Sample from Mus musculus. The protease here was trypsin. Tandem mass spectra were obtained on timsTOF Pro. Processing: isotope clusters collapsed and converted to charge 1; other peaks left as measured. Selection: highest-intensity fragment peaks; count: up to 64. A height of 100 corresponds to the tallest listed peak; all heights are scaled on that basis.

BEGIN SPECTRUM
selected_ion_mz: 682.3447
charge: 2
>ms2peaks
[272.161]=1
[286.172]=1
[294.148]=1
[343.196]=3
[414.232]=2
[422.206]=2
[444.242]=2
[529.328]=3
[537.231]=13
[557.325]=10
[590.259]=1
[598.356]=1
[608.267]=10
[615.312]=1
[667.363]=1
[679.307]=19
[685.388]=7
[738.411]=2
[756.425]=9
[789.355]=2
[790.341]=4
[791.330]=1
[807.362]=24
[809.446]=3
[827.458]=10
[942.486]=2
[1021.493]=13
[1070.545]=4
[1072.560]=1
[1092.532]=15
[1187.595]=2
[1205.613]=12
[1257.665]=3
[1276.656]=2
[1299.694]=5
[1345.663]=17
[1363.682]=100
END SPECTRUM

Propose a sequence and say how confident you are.
SAIAK(+86.04)QAADQM(+15.99)K [90%]

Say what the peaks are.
[(272.161, "b3"), (294.148, "y2"), (343.196, "b4"), (414.232, "b8++"), (422.206, "y3"), (537.231, "y4"), (557.325, "b5"), (590.259, "y5-H2O"), (608.267, "y5"), (679.307, "y6"), (685.388, "b6"), (738.411, "b7-H2O"), (756.425, "b7"), (789.355, "y7-H2O"), (790.341, "y7-NH3"), (807.362, "y7"), (809.446, "b8-H2O"), (827.458, "b8"), (942.486, "b9"), (1021.493, "y8"), (1070.545, "b10"), (1092.532, "y9"), (1187.595, "y10-H2O"), (1205.613, "y10"), (1276.656, "y11"), (1363.682, "parent")]

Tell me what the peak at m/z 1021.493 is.
m/z 1021.493 is labelled y8, which refers to the last 8 residues (KQAADQMK), charge 1+.

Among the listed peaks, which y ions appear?
y2, y3, y4, y5, y6, y7, y8, y9, y10 and y11.